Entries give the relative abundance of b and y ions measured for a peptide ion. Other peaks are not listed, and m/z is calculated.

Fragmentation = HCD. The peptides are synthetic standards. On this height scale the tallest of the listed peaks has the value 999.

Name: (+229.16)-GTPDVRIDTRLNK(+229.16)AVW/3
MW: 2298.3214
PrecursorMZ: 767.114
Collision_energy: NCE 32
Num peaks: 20
205.097 30 y1
287.192 20 b1
388.239 60 b2
428.248 20 b6 2+
485.292 30 b3
542.303 180 b8 2+
600.319 879 b4
608.872 999 y8 2+
666.385 40 y9 2+
670.878 30 b10 2+
722.927 20 y10 2+
727.420 20 b11 2+
732.461 20 y4
800.978 10 y11 2+
846.503 20 y5
850.512 919 y12 2+
956.552 30 y14 2+
959.588 20 y6
1083.600 190 b8
1216.736 50 y8

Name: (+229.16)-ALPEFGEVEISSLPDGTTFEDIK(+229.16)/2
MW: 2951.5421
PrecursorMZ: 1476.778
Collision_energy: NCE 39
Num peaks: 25
301.207 999 b1
376.276 450 y1
414.291 939 b2
489.360 809 y2
511.344 30 b3
604.387 210 y3
640.387 260 b4
733.429 120 y4
787.455 110 b5
844.477 80 b6
880.498 110 y5
973.519 290 b7
981.545 80 y6
1072.588 130 b8
1082.593 40 y7
1139.615 330 y8
1201.630 250 b9
1254.641 30 y9
1314.714 100 b10
1351.694 390 y10
1401.746 50 b11
1464.778 30 y11
1488.778 30 b12
1551.810 30 y12
1638.842 40 y13

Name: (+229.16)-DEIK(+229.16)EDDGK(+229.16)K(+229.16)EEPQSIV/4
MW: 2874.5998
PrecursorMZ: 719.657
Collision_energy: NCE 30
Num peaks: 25
118.086 82 y1
231.170 115 y2
345.197 197 b1
472.794 49 b4 2+
474.240 147 b2
537.316 115 b5 2+
543.314 131 y5
573.324 82 b9 3+
587.324 49 b3
594.829 524 b6 2+
652.343 999 b7 2+
680.853 16 b8 2+
692.410 33 b10 3+
735.424 164 b11 3+
763.768 33 y14 3+
778.438 377 b12 3+
786.972 360 y10 2+
810.789 16 b13 3+
844.485 262 y11 2+
853.476 164 b14 3+
859.482 65 b9 2+
882.486 164 b15 3+
920.181 33 b16 3+
1188.651 33 b6
1303.678 33 b7

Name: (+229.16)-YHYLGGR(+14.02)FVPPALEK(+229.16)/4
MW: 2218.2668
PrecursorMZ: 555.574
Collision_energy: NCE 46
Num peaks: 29
265.650 210 b2 2+
347.182 190 b3 2+
364.205 130 b7 3+
376.276 779 y1
393.234 659 b1
393.750 20 y5 2+
403.724 50 b4 2+
413.228 110 b8 3+
432.234 90 b5 2+
442.276 40 y6 2+
446.250 110 b9 3+
460.745 30 b6 2+
505.318 809 y2
530.292 999 b2
545.803 360 b7 2+
618.402 320 y3
619.338 360 b8 2+
668.872 290 b9 2+
689.440 170 y4
693.356 140 b3
707.424 30 y11 2+
717.398 40 b10 2+
763.966 10 y12 2+
765.925 10 b11 2+
786.492 90 y5
806.440 40 b4
863.461 20 b5
883.545 50 y6
920.483 30 b6

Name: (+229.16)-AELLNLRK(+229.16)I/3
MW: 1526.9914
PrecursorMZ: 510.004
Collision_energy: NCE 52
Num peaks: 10
132.102 10 y1
301.207 310 b1
323.234 10 y3 2+
430.250 999 b2
489.360 160 y2
543.334 390 b3
656.418 110 b4
770.461 70 b5
872.588 10 y5
883.545 20 b6

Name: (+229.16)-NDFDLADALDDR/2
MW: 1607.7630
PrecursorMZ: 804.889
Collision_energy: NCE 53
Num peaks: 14
175.119 999 y1
290.146 789 y2
344.213 180 b1
405.173 50 y3
459.240 470 b2
518.257 20 y4
589.294 120 y5
606.308 70 b3
704.321 60 y6
721.335 569 b4
834.419 60 b5
888.442 20 y8
905.457 10 b6
1020.484 30 b7

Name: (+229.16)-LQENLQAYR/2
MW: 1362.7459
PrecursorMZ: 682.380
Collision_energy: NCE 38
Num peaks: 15
175.119 999 y1
338.182 150 y2
343.254 649 b1
409.219 160 y3
471.313 430 b2
537.278 130 y4
600.355 370 b3
650.362 140 y5
714.398 879 b4
764.405 350 y6
827.482 440 b5
893.448 210 y7
955.541 430 b6
1021.506 460 y8
1026.578 270 b7

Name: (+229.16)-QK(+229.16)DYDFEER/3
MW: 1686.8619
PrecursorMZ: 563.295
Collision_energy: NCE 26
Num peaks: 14
175.119 210 y1
304.162 629 y2
358.247 40 b2 2+
415.760 519 b3 2+
497.292 30 b4 2+
554.806 669 b5 2+
580.273 270 y4
628.340 110 b6 2+
665.827 40 y8 2+
692.861 999 b7 2+
695.299 20 y5
757.382 310 b8 2+
858.363 150 y6
973.390 10 y7

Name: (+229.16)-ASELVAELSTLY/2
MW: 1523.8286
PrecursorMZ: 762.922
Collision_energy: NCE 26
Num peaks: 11
182.081 20 y1
295.165 110 y2
396.213 20 y3
483.245 20 y4
630.366 60 b4
729.434 370 b5
800.472 260 b6
929.514 999 b7
1042.598 250 b8
1129.630 130 b9
1230.678 40 b10

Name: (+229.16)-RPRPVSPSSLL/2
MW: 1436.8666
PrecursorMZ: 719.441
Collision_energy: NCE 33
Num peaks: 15
132.102 50 y1
245.186 100 y2
386.271 999 b1
418.277 90 b5 2+
461.793 150 b6 2+
510.319 30 b7 2+
516.303 270 y5
553.835 130 b8 2+
597.351 440 b9 2+
603.335 110 y6
639.425 370 b3
653.893 919 b10 2+
799.456 190 y8
835.546 40 b5
1052.610 879 y10

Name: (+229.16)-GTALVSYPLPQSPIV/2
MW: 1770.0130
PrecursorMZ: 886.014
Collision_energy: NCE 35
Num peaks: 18
231.170 170 y2
287.192 40 b1
328.223 639 y3
388.239 90 b2
415.255 410 y4
459.276 340 b3
543.314 10 y5
572.361 829 b4
640.366 400 y6
671.429 919 b5
753.451 20 y7
758.461 999 b6
850.503 40 y8
921.524 969 b7
1018.577 190 b8
1131.661 669 b9
1356.772 40 b11
1443.804 30 b12

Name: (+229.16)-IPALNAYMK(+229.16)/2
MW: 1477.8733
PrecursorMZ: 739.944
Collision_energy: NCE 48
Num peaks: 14
343.254 999 b1
376.276 659 y1
440.307 110 b2
507.316 509 y2
511.344 180 b3
624.428 80 b4
670.380 270 y3
738.471 120 b5
741.417 140 y4
809.508 50 b6
855.460 120 y5
968.544 40 y6
1039.581 20 y7
1136.634 60 y8